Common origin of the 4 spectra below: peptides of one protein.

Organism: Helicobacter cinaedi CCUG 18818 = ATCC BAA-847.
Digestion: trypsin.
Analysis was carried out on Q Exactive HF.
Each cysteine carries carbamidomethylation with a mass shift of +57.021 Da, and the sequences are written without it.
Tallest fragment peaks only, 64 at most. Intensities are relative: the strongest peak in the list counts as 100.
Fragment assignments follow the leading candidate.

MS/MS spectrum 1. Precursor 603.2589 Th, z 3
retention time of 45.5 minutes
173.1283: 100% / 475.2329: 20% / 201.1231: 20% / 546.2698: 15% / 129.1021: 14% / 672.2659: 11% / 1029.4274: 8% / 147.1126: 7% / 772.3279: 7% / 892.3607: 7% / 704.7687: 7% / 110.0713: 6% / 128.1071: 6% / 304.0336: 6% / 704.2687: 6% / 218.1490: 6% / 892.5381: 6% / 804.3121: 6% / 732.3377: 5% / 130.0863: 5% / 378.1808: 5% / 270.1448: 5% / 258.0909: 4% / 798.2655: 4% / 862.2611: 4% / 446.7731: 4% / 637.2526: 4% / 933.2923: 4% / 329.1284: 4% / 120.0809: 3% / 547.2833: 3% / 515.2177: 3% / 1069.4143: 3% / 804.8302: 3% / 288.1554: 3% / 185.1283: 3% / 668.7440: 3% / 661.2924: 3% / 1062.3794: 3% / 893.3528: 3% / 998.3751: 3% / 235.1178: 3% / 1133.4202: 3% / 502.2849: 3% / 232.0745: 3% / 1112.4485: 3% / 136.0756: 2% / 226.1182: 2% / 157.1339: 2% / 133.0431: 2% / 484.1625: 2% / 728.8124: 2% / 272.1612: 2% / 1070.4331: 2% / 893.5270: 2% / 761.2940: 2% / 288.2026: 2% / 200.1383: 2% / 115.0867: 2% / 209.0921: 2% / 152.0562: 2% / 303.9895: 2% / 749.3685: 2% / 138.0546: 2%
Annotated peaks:
y1: 147.1126
y2: 218.1490
y3: 378.1808
y4: 475.2329
y5: 546.2698
y6: 661.2924
y7: 732.3377
y8: 892.3607
y9: 1029.4274
y9^2+: 515.2177
y11^2+: 668.7440
y12^2+: 704.2687
y14^2+: 804.3121
b2: 201.1231
b3: 288.1554
y1-18: 129.1021
y1-17: 130.0863
y2-18: 200.1383
y12-64^2+: 672.2659
y14-64^2+: 772.3279
b3-18: 270.1448
a2: 173.1283
IA-28 internal: 157.1339
IA internal: 185.1283
AC internal: 232.0745
PC internal: 258.0909
SIA internal: 272.1612
APC internal: 329.1284
HCAD internal: 484.1625
imm(H): 110.0713
imm(C(cam)): 133.0431
y12^2+ isotope: 704.7687
Putative peptide: SISIACM[+15.9949]HCADAPCAK
Estimated probability: 99%

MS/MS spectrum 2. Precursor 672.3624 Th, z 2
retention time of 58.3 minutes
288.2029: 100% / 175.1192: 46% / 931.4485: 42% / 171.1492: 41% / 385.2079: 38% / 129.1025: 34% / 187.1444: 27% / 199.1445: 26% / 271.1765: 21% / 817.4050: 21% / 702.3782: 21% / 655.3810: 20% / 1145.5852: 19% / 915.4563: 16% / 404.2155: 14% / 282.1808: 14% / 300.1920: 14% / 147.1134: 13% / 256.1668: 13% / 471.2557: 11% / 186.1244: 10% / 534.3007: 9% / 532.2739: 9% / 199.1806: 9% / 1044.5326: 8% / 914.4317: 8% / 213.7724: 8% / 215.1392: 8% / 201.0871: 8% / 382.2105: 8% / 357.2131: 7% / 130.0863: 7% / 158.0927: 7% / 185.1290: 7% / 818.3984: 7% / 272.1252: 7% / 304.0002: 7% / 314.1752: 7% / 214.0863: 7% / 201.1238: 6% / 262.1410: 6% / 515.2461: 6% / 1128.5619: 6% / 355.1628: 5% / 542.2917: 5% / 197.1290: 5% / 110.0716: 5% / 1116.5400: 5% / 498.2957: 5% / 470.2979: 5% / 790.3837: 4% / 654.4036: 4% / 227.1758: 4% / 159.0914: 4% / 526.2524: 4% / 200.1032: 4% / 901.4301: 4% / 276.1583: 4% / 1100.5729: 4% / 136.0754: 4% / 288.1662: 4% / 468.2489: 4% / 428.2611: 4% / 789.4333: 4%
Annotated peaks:
y1: 147.1134
y2: 276.1583
y4: 404.2155
y5: 532.2739
y7: 702.3782
y8: 817.4050
y9: 931.4485
y10: 1044.5326
y11: 1145.5852
b2: 199.1445
b3: 300.1920
y1-18: 129.1025
y1-17: 130.0863
y5-17: 515.2461
y6-18^2+: 314.1752
y9-17: 914.4317
y11-17: 1128.5619
b3-18: 282.1808
a2: 171.1492
Putative peptide: VVTLNDGIQGAEK
Estimated probability: 99%

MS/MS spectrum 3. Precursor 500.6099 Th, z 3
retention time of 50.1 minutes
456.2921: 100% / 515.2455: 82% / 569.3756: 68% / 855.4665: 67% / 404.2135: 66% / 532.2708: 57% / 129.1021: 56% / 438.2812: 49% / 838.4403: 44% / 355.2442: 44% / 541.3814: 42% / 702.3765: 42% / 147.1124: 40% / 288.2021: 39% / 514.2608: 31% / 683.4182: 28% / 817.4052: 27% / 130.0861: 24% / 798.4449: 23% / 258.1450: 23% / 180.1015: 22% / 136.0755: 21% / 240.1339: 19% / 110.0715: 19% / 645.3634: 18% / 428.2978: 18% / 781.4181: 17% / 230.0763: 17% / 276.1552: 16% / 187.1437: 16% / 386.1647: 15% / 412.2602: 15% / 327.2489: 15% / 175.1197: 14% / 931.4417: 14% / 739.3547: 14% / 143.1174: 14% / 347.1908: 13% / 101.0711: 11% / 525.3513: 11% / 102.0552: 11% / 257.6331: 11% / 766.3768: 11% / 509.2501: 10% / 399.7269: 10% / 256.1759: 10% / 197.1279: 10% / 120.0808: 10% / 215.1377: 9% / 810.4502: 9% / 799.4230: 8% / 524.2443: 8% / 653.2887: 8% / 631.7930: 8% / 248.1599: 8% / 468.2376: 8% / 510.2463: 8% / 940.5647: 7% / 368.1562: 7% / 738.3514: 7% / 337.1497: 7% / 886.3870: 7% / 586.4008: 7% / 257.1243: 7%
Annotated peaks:
y1: 147.1124
y2: 276.1552
y3: 347.1908
y4: 404.2135
y5: 532.2708
y7: 702.3765
y8: 817.4052
y9: 931.4417
b2: 256.1759
b3: 355.2442
b4: 456.2921
b5: 569.3756
b6: 683.4182
b7: 798.4449
b7^2+: 399.7269
b8: 855.4665
y1-18: 129.1021
y1-17: 130.0861
y2-18: 258.1450
y5-18: 514.2608
y5-17: 515.2455
y5-18^2+: 257.6331
b2-17^2+: 120.0808
b4-18: 438.2812
b7-17: 781.4181
b8-17: 838.4403
a3: 327.2489
a4: 428.2978
a5: 541.3814
TL-28 internal: 187.1437
TL-18 internal: 197.1279
TL internal: 215.1377
ND internal: 230.0763
QGA internal: 257.1243
QGAE internal: 386.1647
imm(Q): 101.0711
imm(E): 102.0552
Putative peptide: RVVTLNDGIQGAEK
Estimated probability: 99%

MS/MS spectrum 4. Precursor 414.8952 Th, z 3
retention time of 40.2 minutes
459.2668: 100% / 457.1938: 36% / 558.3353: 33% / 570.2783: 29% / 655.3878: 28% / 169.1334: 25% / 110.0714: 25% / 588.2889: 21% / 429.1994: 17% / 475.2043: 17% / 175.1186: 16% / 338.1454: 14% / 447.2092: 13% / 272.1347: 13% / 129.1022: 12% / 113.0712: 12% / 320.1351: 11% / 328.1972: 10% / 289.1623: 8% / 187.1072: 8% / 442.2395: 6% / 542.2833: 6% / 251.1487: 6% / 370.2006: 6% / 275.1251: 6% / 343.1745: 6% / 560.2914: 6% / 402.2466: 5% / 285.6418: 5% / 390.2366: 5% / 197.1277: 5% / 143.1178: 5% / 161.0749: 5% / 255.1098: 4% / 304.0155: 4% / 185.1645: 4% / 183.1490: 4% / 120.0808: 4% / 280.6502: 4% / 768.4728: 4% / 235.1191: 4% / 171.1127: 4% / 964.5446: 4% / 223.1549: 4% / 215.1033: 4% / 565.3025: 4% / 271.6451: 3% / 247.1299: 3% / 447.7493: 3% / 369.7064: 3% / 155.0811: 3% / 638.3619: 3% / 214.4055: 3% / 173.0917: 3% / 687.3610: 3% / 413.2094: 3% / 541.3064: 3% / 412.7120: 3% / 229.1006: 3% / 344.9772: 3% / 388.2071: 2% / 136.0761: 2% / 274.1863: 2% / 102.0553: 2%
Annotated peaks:
y1: 175.1186
y2: 289.1623
y3: 402.2466
y4: 459.2668
y5: 558.3353
y6: 655.3878
y6^2+: 328.1972
y7: 768.4728
b3: 338.1454
b4: 475.2043
b5: 588.2889
b6^2+: 343.1745
y2-17: 272.1347
y4-17: 442.2395
y5-17: 541.3064
y6-17: 638.3619
b3-18: 320.1351
b4-18: 457.1938
b4-18^2+: 229.1006
b5-18: 570.2783
b5-18^2+: 285.6418
a1: 102.0553
a2: 173.0917
a4: 447.2092
a5: 560.2914
GI-28 internal: 143.1178
PV-28 internal: 169.1334
GI internal: 171.1127
PV internal: 197.1277
HL-28 internal: 223.1549
HH-28 internal: 247.1299
HL internal: 251.1487
HH internal: 275.1251
HHL internal: 388.2071
imm(H): 110.0714
Putative peptide: EAHHLPVGINR
Estimated probability: 99%

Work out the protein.
Formate dehydrogenase beta subunit (fdhB, A0AAI8MMX7).

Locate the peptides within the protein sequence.
EAHHLPVGINR (39-49), RVVTLNDGIQGAEK (51-64), VVTLNDGIQGAEK (52-64), SISIACMHCADAPCAK (65-80).

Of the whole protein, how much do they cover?
A total of 41 of 211 residues (19%).